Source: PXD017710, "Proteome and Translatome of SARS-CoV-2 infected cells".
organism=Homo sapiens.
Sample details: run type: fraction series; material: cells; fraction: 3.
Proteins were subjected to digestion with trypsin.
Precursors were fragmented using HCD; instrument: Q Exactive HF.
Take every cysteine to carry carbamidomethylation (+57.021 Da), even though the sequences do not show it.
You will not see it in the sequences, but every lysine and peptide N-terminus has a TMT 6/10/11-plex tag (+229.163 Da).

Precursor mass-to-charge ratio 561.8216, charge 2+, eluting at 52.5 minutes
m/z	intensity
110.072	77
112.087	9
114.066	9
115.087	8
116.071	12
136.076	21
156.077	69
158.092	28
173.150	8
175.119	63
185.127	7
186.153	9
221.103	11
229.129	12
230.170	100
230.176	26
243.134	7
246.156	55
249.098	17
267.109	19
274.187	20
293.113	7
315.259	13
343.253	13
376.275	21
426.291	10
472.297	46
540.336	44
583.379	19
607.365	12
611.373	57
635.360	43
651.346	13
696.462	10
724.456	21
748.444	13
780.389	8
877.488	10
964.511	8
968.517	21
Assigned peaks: 112.087 = Imm-R-17, 136.076 = Imm-Y, 158.092 = y1-17, 175.119 = y1, 229.129 = y2-17, 230.170 = whole tag, 246.156 = y2, 315.259 = a1, 343.253 = b1, 472.297 = b2, 607.365 = a3, 635.360 = b3, 651.346 = y5, 748.444 = b4, 780.389 = y6, 877.488 = b5
Candidate: IEYIEAR (0.99)
Monoisotopic mass: 1121.6284 Da | Precursor error: +0.3 ppm | Protein: Protein BRICK1 (BRK1, Q8WUW1) | Neutral mass: 1121.629 Da